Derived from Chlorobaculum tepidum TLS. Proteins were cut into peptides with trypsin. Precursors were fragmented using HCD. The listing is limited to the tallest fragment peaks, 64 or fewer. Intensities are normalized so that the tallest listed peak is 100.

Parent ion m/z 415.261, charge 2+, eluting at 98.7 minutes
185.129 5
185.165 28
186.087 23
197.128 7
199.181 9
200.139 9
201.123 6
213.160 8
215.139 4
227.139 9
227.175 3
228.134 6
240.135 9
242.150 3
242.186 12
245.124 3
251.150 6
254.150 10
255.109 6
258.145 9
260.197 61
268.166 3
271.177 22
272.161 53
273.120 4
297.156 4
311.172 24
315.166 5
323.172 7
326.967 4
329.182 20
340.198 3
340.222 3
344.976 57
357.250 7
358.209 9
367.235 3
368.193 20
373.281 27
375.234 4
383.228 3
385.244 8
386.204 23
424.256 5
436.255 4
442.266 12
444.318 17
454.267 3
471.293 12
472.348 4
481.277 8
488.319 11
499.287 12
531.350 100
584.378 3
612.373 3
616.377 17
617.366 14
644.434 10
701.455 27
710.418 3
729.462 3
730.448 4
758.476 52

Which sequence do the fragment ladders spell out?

Precursor neutral mass is 828.507 Da (m/z 415.261, charge state 2+).

y series | from C-terminus | start H2O + H+ (19.018):
y2 260.197: +241.179 = tentatively K + L/I, order unknown
y3 373.281: +113.084 = L/I
y4 444.318: +71.037 = A
y5 531.350: +87.032 = S
y6 644.434: +113.084 = L/I
y7 701.455: +57.021 = G
y8 758.476: +57.021 = G
The gap from the last y ion to the whole peptide (MH+) is 71.04, which corresponds to A

b ladder (N-terminus first), start = proton (1.007):
b? 186.087: +185.080 = tentatively A + N, or G + Q, order unknown
b? 386.204: +200.117 = tentatively L/I + S, or T + V, order unknown

These steps get as far as AGGLSAL[241.179], leaving the gaps open. I and L are not distinguished.

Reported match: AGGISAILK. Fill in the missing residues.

241.179: LK, 241.179 by calculation
Peptide mass: 828.507 Da (calculated).

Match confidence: confident
Ion assignments: 185.129 -> AI internal; 186.087 -> b3; 199.181 -> IL-CO internal; 201.123 -> IS internal; 227.175 -> IL internal; 228.134 -> GGI internal; 240.135 -> GIS-H2O internal; 242.186 -> y2-H2O; 254.150 -> ISA-H2O internal; 258.145 -> GIS internal; 260.197 -> y2; 272.161 -> ISA internal; 315.166 -> GGIS internal; 329.182 -> GISA internal; 358.209 -> a5; 368.193 -> b5-H2O; 373.281 -> y3; 385.244 -> ISAI internal; 386.204 -> b5; 444.318 -> y4; 531.350 -> y5; 644.434 -> y6; 701.455 -> y7; 758.476 -> y8